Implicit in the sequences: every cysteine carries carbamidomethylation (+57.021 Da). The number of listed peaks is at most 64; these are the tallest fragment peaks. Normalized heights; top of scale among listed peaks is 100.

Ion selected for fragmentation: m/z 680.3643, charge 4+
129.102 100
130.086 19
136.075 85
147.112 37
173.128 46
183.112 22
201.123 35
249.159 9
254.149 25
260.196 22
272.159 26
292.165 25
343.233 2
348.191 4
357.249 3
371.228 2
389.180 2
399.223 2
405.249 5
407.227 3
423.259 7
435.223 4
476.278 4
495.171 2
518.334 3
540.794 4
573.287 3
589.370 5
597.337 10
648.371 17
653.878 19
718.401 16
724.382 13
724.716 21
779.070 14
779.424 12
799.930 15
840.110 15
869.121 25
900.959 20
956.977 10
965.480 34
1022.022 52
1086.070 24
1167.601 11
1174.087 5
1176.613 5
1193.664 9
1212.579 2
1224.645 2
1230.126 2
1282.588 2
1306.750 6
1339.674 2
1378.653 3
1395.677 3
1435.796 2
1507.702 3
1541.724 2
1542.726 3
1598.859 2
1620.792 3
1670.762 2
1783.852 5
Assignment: LSALYKLESDYEILERFPGAYLK
Match probability: 0.99
PTMs: none
Formula: C128H196N28O37
Theoretical neutral mass: 2717.4316 Da
Error: -1.3 ppm
Bond coverage: 17 of 22
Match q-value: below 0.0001
Protein's organism: Homo sapiens
Fragment ions:
y1+	147.112
y2+	260.196
y3+	423.259
y6+	648.371
y9++	540.794
y10+	1193.664
y10++	597.337
y11+	1306.750
y11++	653.878
y12+	1435.796
y12++	718.401
y13+	1598.859
y13++	799.930
y15++	900.959
y16++	965.480
y17++	1022.022
y18++	1086.070
y18+++	724.382
y19++	1167.601
y21+++	840.110
y22+++	869.121
b2+	201.123
b3+	272.159
b21++	1230.126
y1-H2O+	129.102
y1-NH3+	130.086
y3-H2O+	405.249
b2-H2O+	183.112
b3-H2O+	254.149
a2+	173.128
int(YK)	292.165
int(ALY)	348.191
int(KLE)	371.228
int(PGAY)	389.180
int(SALY)	435.223
int(ESDY)	495.171
int(LYKL)	518.334
imm. Y	136.075
y18+++ M+1	724.716

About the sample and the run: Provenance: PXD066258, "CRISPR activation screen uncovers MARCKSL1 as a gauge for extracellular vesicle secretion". Material from Homo sapiens was analysed. The study asks how cells balance plasma membrane budding and late endosome fusion in extracellular vesicle release, following up a CRISPRa screen that identified MARCKSL1 as a regulator of CD63 surface display. These runs are gel bands from TurboID proximity biotinylation pull-downs used to find MARCKSL1 interaction partners in human cells. TurboID streptavidin pull-down gel bands; reduction, alkylation, in-gel trypsin digestion. The protease used was trypsin. The peptide ions were fragmented by HCD.